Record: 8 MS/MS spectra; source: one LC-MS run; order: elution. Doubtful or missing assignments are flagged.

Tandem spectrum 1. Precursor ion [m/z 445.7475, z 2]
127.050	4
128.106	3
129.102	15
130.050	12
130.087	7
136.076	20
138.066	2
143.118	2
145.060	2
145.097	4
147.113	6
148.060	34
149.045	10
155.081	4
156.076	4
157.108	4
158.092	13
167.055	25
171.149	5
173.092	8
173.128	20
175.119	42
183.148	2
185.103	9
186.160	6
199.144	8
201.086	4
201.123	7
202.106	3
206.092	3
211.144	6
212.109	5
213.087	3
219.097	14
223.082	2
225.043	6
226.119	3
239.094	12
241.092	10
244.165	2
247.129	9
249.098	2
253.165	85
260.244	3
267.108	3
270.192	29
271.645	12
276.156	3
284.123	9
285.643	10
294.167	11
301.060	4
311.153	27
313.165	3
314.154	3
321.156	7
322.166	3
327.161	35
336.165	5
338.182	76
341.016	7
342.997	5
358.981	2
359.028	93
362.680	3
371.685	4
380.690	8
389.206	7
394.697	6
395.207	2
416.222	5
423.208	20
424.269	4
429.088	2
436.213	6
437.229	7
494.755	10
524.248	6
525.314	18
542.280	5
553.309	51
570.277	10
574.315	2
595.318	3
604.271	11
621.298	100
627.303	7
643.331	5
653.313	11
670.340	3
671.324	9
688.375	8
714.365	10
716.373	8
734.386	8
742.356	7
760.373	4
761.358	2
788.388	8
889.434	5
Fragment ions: y1 +R at 175.119; y2 +Y at 338.182; y4 +GE at 524.248; y5 +P at 621.298; y5 2+ at 311.153; y6 2+ +R at 389.206; b2 +LR at 270.192; b4 +PG at 424.269; b5 +E at 553.309; b6 +Y at 716.373; y1-H2O at 157.108; y1-NH3 at 158.092; y2-NH3 at 321.156; y5-NH3 at 604.271; y6-NH3 at 760.373; y6-NH3 2+ at 380.690; b2-NH3 at 253.165; a5 at 525.314; a6 at 688.375; parent-NH3 2+ at 437.229; int(PG) at 155.081; int(PGE) at 284.123; Y immonium at 136.076
Likeliest peptide: LRPGEYR, probability 0.99
Modified residues: none
Monoisotopic mass: 889.4770 Da
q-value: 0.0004
Termini: one end was not made by the enzyme
Order not shown by the fragments: none

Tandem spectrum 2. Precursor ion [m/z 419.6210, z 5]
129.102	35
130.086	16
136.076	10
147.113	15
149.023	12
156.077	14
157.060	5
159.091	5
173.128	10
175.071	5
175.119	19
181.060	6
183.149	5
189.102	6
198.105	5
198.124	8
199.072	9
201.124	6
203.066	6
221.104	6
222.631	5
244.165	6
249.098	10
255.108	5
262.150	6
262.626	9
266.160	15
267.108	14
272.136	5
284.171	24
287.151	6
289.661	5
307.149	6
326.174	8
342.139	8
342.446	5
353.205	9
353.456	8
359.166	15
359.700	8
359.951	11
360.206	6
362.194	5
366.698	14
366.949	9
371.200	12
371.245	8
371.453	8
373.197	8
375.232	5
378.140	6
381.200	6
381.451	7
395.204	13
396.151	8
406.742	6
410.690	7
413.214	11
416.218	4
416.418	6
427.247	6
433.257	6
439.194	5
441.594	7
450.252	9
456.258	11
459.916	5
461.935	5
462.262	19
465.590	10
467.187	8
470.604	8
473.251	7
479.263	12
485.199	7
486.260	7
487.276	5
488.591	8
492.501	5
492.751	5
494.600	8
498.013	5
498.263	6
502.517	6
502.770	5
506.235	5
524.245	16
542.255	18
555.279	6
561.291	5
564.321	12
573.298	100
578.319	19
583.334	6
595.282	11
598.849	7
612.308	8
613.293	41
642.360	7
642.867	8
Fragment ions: y1 +K at 147.113; y2 +H at 284.171; b3 +[+57.0215]-NLQ at 413.214; b5 +AE at 613.293; b8 2+ +YDR at 524.245; y1-H2O at 129.102; y1-NH3 at 130.086; y2-H2O at 266.160; y3-H2O 2+ at 198.105; b3-H2O at 395.204; b5-H2O at 595.282; Y immonium at 136.076
Likeliest peptide: [+57.0215]-NLQAEYDRLKQQHEHK, probability 0.35

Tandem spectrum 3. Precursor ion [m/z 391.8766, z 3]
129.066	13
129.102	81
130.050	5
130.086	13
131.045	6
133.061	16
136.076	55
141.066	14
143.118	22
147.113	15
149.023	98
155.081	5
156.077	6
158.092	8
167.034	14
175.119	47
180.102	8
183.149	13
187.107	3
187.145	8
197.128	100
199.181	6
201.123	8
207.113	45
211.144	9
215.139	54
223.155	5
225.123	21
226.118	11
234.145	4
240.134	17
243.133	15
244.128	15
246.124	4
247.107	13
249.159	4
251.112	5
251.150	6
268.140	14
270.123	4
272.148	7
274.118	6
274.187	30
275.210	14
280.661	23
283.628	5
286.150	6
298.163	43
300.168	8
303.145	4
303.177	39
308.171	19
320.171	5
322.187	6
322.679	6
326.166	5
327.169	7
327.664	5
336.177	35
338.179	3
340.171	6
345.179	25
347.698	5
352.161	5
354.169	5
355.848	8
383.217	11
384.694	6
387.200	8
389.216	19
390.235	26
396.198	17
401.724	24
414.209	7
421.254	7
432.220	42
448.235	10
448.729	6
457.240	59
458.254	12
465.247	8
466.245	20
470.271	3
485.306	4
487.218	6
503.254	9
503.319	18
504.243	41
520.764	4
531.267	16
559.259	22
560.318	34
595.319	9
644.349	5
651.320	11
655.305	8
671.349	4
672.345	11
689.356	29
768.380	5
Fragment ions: y1 +R at 175.119; y2 +Q at 303.177; y3 +E at 432.220; y4 +K at 560.318; y4 2+ at 280.661; y5 +Q[+0.9840] at 689.356; y5 2+ at 345.179; y6 2+ +L at 401.724; y7 2+ +E at 466.245; b2 +EL at 243.133; y1-NH3 at 158.092; y2-NH3 at 286.150; y3-H2O at 414.209; y4-NH3 2+ at 272.148; y5-H2O at 671.349; y5-H2O 2+ at 336.177; y7-H2O 2+ at 457.240; b2-H2O at 225.123; b3-H2O at 354.169; a2 at 215.139
Likeliest peptide: ELELQ[+0.9840]KEQR, probability 0.99
Modified residues: deamidation on Q5
Monoisotopic mass: 1172.6037 Da
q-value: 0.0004
Order not shown by the fragments: E1-L2

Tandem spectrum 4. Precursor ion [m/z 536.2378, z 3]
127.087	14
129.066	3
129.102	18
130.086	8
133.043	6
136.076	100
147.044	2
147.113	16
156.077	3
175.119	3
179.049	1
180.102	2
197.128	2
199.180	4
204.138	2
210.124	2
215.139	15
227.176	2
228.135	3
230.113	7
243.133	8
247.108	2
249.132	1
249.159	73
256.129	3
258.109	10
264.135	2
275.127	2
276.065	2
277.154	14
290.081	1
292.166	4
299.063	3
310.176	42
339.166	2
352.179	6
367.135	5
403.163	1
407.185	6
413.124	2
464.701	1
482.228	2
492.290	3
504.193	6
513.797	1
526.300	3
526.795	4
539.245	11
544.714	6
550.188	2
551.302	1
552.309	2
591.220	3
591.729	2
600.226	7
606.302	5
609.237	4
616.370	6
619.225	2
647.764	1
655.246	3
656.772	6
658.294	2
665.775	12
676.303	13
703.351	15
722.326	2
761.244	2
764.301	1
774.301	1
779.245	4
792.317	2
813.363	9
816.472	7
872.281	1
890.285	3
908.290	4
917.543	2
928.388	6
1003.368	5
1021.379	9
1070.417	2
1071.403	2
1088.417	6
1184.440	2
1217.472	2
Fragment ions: y1 +K at 147.113; y2 +Y at 310.176; y4 +GD at 482.228; y5 +G at 539.245; y6 +H at 676.303; y7 +H at 813.363; y7 2+ at 407.185; y8 +D at 928.388; y8 2+ at 464.701; y9 +C[+57.0215] at 1088.417; y9 2+ at 544.714; y10 +E at 1217.472; y10 2+ at 609.237; y11 2+ +L at 665.775; y12 2+ +I at 722.326; b2 +YI at 277.154; y1-H2O at 129.102; y1-NH3 at 130.086; y2-H2O at 292.166; y6-H2O at 658.294; y9-H2O at 1070.417; y9-NH3 at 1071.403; y10-H2O 2+ at 600.226; y11-H2O 2+ at 656.772; a2 at 249.159; int(IL-CO) at 199.180; int(LE-CO) at 215.139; int(IL) at 227.176; int(LE) at 243.133; int(HH) at 275.127; int(C[+57.0215]D) at 276.065; int(EC[+57.0215]) at 290.081; int(HGGD) at 367.135; int(LEC[+57.0215]) at 403.163; int(C[+57.0215]DH) at 413.124; C(cam) immonium at 133.043; Y immonium at 136.076
Likeliest peptide: YILEC[+57.0215]DHHGGDYK, probability 0.99
Modified residues: carbamidomethylation on C5
Monoisotopic mass: 1605.6882 Da
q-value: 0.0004
Termini: one end was not made by the enzyme
Order not shown by the fragments: G10-D11

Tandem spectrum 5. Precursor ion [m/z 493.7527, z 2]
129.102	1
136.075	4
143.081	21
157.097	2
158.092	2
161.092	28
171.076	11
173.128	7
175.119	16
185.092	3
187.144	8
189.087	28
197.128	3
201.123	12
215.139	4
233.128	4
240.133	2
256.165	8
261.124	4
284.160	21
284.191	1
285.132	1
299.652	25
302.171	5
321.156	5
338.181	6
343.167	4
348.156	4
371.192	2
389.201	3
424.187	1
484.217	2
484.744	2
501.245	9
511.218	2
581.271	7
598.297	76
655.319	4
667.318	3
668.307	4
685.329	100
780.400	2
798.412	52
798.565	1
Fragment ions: y1 +R at 175.119; y2 +Y at 338.181; y3 +Y at 501.245; y4 +P at 598.297; y4 2+ at 299.652; y5 +S at 685.329; y5 2+ at 343.167; y6 +I at 798.412; b2 +ST at 189.087; b3 +I at 302.171; b4 +S at 389.201; y1-NH3 at 158.092; y2-NH3 at 321.156; y3-NH3 at 484.217; y4-NH3 at 581.271; y5-H2O at 667.318; y5-NH3 at 668.307; y6-H2O at 780.400; b2-H2O at 171.076; b3-H2O at 284.160; b4-H2O at 371.192; a2 at 161.092; parent-H2O 2+ at 484.744; int(SP-CO) at 157.097; int(IS-CO) at 173.128; int(SP) at 185.092; int(TI-CO) at 187.144; int(TI-H2O) at 197.128; int(IS) at 201.123; int(TI) at 215.139; int(PY-CO) at 233.128; int(PY) at 261.124; int(SPY) at 348.156; int(PYY) at 424.187; int(SPYY) at 511.218; Y immonium at 136.075
Likeliest peptide: STISPYYR, probability 0.99
Modified residues: none
Monoisotopic mass: 985.4869 Da
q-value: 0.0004
Termini: one end was not made by the enzyme
Order not shown by the fragments: S1-T2

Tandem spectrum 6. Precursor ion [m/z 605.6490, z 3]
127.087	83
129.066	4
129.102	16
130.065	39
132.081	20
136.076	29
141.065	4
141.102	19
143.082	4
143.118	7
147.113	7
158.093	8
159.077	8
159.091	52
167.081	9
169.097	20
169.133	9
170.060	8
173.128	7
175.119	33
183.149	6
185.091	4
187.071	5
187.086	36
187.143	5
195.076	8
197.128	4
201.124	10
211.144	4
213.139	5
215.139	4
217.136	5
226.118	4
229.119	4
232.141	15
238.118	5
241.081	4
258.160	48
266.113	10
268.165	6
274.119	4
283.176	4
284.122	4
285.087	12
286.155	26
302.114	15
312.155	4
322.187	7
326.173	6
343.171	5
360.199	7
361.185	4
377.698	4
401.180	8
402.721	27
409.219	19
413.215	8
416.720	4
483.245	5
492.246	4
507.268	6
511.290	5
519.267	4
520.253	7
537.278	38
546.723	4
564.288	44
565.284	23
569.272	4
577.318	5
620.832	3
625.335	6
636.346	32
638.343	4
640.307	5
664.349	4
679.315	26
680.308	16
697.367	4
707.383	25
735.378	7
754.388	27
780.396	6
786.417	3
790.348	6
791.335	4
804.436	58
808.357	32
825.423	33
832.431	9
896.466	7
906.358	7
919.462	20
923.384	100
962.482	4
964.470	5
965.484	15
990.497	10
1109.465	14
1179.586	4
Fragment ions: -
Likeliest peptide: no peptide assigned

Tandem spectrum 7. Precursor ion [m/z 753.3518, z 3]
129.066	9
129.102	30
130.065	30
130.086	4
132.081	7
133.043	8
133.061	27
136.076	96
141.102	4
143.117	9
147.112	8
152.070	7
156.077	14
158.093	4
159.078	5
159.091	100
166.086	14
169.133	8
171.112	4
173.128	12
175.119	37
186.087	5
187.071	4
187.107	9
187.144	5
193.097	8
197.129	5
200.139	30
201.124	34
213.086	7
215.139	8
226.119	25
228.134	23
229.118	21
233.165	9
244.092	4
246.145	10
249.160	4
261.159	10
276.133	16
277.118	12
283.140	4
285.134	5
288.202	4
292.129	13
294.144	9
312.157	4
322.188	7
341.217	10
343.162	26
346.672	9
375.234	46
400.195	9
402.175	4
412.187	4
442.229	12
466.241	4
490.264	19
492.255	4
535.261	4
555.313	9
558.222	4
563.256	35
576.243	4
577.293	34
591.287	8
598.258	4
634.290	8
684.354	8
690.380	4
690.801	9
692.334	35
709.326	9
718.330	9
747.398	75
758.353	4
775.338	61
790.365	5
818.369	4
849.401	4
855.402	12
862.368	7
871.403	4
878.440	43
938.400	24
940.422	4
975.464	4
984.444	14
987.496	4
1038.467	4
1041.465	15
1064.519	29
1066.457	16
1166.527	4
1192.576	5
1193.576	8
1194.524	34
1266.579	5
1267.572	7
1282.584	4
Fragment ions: y1 +R at 175.119; y2 +I at 288.202; y3 +S at 375.234; y4 +D at 490.264; y5 +S at 577.293; y6 +L at 690.380; y7 +G at 747.398; y8 +M at 878.440; y9 +W at 1064.519; y10 +Q at 1192.576; b3 +[+57.0215]-RGE at 400.195; b4 +Y at 563.256; b6 +PD at 775.338; b7 +Y at 938.400; b8 +Q at 1066.457; b9 +Q at 1194.524; b10 2+ +W at 690.801; y1-NH3 at 158.093; a4 at 535.261; a8 at 1038.467; a9 at 1166.527; int(GL-CO) at 143.117; int(GE-CO) at 159.078; int(GL) at 171.112; int(LS-CO) at 173.128; int(GE) at 187.071; int(LS) at 201.124; int(PD) at 213.086; int(YQ) at 292.129; Y immonium at 136.076; W immonium at 159.091
Likeliest peptide: [+57.0215]-RGEYPDYQQWMGLSDSIR, probability 0.55; or RGE[+57.0215]YPDYQQWMGLSDSIR, probability 0.15
The doubt is over which residue is modified.

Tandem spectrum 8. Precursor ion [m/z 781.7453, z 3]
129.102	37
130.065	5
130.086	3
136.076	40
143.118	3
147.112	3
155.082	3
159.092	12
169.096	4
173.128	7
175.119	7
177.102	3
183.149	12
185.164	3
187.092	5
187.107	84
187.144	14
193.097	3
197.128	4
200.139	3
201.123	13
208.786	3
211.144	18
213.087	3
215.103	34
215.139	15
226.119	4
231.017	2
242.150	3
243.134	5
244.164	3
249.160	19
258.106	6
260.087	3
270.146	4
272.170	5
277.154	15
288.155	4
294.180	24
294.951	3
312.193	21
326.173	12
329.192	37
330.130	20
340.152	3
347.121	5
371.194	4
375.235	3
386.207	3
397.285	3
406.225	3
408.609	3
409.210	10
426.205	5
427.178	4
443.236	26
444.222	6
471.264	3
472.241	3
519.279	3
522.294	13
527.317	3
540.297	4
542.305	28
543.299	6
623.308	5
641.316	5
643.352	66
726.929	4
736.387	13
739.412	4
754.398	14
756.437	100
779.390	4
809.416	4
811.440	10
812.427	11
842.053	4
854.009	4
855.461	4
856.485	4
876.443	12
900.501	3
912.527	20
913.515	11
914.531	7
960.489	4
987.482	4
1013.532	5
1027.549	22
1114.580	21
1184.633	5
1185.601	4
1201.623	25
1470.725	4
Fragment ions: y1 +R at 175.119; y2 +P at 272.170; y3 +G at 329.192; y4 +N at 443.236; y5 +V at 542.305; y6 +T at 643.352; y7 +L at 756.437; y9 +GV at 912.527; y10 +D at 1027.549; y11 +S at 1114.580; y12 +S at 1201.623; b2 +DV at 215.103; b3 +D at 330.130; b4 +P at 427.178; b6 +LT at 641.316; b7 +I at 754.398; y4-NH3 at 426.205; y7-NH3 at 739.412; b6-H2O at 623.308; b7-H2O at 736.387; a2 at 187.107; int(GP) at 155.082; int(SL-CO) at 173.128; int(PL-CO) at 183.149; int(LT-CO) at 187.144; int(LT-H2O) at 197.128; int(SL) at 201.123; int(PL) at 211.144; int(DP) at 213.087; int(LT) at 215.139; int(SDG) at 260.087; int(SSL-H2O) at 270.146; int(SSL) at 288.155; int(PLT-H2O) at 294.180; int(PLT) at 312.193; int(DPL) at 326.173; int(SSDG) at 347.121
Likeliest peptide: DVDPLTITSSLSSDGVLTVNGPR, probability 0.99
Modified residues: none
Monoisotopic mass: 2342.1965 Da
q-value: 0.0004
Termini: one end was not made by the enzyme
Order not shown by the fragments: D1-V2, L5-T6, T8-L11, G15-V16

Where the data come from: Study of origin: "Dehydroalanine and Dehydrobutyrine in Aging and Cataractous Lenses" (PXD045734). The sample is from Homo sapiens. Experimental condition: material: lens fiber cells; extract: urea-insoluble fraction; lens region: inner nucleus. The protease used was trypsin. Measured on Q Exactive (HCD).